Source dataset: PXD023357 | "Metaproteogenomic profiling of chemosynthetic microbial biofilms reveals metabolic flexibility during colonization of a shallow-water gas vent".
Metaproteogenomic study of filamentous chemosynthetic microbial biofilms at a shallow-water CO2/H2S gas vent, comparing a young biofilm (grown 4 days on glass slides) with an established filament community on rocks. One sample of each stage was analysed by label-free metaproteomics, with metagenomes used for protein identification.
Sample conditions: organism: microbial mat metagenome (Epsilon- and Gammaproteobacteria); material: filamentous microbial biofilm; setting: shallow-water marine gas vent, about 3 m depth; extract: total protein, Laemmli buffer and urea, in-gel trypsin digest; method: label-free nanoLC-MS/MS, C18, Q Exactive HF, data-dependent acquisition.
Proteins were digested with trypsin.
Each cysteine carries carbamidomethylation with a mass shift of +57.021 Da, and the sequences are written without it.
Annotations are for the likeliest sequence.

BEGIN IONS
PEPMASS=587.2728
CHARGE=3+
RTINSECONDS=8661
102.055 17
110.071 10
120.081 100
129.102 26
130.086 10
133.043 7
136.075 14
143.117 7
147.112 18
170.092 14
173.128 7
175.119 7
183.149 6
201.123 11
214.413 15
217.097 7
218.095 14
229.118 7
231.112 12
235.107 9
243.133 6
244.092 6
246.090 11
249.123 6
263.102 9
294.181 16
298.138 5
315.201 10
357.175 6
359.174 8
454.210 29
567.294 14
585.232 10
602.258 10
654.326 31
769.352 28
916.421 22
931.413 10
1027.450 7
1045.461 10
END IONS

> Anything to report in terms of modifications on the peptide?
No modifications to list.

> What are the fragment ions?
102.055: immonium E, 120.081: immonium F, 129.102: y1-H2O, 130.086: y1-NH3, 133.043: immonium C(cam), 147.112: y1, 173.128: int(SL-CO), 201.123: int(SL), 218.095: a2, 229.118: int(LD), 235.107: int(FD-CO), 243.133: int(IE), 244.092: int(DAG), 246.090: b2, 263.102: int(FD), 294.181: y2, 357.175: int(LDAG), 359.174: b3, 454.210: y3, 567.294: y4, 585.232: b6-NH3, 602.258: b6, 654.326: y5, 769.352: y6, 916.421: y7, 1027.450: y8-H2O, 1045.461: y8

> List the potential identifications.
NMLDAGIEFDSLCFK, secure, 99%

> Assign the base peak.
Ion: immonium F. m/z: 120.081. Corresponds to the immonium ion of phenylalanine.

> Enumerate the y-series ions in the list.
y1, y2, y3, y4, y5, y6, y7 and y8.

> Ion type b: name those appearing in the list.
b2, b3 and b6.

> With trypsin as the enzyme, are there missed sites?
None.